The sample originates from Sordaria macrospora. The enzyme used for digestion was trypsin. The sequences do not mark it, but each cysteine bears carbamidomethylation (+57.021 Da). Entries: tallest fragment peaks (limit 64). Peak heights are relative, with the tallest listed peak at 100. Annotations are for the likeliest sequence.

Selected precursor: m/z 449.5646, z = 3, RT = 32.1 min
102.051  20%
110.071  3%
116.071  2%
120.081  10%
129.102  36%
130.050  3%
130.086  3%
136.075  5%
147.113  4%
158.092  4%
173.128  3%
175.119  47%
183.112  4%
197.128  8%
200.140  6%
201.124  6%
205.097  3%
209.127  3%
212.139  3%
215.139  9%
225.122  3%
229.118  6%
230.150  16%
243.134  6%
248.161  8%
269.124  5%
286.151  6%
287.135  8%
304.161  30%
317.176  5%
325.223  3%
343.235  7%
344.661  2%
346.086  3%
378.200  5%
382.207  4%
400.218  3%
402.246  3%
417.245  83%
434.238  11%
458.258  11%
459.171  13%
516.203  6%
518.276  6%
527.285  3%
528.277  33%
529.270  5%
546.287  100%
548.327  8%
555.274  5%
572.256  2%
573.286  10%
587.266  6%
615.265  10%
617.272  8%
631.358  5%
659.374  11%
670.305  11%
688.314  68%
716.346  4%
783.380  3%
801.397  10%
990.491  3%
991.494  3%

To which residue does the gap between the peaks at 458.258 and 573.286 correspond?
Observed difference: 115.028. Matching residue: aspartate (D). Residue mass: 115.027.

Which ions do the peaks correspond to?
y4 546.287, y3 417.245, b6 688.314, y1 175.119, y4-18 528.277, y2 304.161, b2 230.150, LDDD internal 459.171, y5 659.374, b6-18 670.305, b4 458.258, b5 573.286, b7 801.397, LE-28 internal 215.139, y2-17 287.135, b3 343.235, LE internal 243.134, y2-18 286.151, LD-28 internal 201.124, LD internal 229.118, b5-18 555.274, y1-17 158.092, DDD internal 346.086, b3-18 325.223, LE-18 internal 225.122, b2-18 212.139, y3^2 209.127, b7-18 783.380, y3-17 400.218, b6^2 344.661

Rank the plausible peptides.
TKLDDDLELER
Probability: 0.98

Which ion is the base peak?
The peak at m/z 546.287 belongs to y4, i.e. the last 4 residues (ELER), charge 1+.

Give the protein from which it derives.
glutamate-5-semialdehyde dehydrogenase (SMACR_08386, A0A8S8ZL34), residues 108 to 118.

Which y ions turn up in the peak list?
y1, y2, y3, y4 and y5.

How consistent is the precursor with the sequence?
With a calculated m/z of 449.5648, the error comes to -0.4 ppm.